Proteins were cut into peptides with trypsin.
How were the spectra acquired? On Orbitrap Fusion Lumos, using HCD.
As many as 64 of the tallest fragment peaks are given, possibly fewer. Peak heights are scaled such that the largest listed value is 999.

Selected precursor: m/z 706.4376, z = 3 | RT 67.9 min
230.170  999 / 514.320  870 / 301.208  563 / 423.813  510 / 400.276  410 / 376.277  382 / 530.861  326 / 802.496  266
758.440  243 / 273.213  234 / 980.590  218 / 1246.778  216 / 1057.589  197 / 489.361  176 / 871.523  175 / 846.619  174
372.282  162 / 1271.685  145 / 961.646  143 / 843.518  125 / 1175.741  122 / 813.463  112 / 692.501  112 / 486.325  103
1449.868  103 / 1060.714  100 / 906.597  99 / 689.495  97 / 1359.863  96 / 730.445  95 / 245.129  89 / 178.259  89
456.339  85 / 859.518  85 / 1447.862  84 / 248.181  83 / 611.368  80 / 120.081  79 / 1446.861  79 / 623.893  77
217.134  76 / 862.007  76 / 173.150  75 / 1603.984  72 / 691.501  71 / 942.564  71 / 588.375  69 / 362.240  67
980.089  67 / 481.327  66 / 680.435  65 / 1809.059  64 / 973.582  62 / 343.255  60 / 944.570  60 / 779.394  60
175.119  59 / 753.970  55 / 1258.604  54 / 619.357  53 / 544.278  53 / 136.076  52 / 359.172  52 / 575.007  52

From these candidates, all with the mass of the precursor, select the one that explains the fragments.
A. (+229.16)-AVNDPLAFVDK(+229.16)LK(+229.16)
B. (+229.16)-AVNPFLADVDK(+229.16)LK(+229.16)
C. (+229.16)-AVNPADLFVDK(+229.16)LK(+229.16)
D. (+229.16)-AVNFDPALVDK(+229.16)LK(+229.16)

B
Matched b and y ions: 17 for A, 27 for B, 19 for C and 17 for D.

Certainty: near certain
Fragment matches:
  230.170 intact tag
  514.320 b3+
  301.208 b1+
  423.813 y3++
  400.276 b2+
  376.277 y1+
  530.861 y5++
  802.496 y10++
  758.440 b5+
  273.213 a1+
  1246.778 y7+
  1057.589 b8+
  489.361 y2+
  871.523 b6+
  846.619 y3+
  372.282 a2+
  1271.685 b10+
  961.646 y4+
  1175.741 y6+
  486.325 a3+
  1060.714 y5+
  1359.863 y8+
  730.445 a5+
  245.129 int(PF)
  859.518 y11++
  611.368 b4+
  120.081 imm(F)
  623.893 y7++
  217.134 int(PF-CO)
  1603.984 y10+
  942.564 b7+
  588.375 y6++
  481.327 y4++
  680.435 y8++
  753.970 y9++
  544.278 int(PFLAD)
  359.172 int(NPF)